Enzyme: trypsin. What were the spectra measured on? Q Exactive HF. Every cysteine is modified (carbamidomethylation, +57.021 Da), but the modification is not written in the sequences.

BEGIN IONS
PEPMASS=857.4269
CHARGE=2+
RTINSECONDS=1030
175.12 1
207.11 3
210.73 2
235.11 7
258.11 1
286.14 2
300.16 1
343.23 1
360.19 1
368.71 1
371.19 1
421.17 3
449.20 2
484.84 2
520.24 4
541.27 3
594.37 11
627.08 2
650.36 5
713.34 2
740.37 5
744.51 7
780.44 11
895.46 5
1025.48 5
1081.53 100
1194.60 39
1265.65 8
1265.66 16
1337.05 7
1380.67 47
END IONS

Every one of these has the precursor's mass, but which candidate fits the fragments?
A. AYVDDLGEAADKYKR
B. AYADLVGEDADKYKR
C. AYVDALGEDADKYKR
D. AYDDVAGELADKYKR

C, peptide AYVDALGEDADKYKR. Ion matches (b and y): 8 for A, 9 for B, 12 for C and 5 for D.

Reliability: confident
Annotated peaks: 175.12 (y1) | 207.11 (a2) | 235.11 (b2) | 286.14 (int(VDA)) | 300.16 (int(DAL)) | 371.19 (int(ALGE)) | 449.20 (b4) | 520.24 (b5) | 594.37 (y4) | 740.37 (y13++) | 780.44 (y6) | 895.46 (y7) | 1081.53 (y9) | 1194.60 (y10) | 1265.65 (y11) | 1380.67 (y12)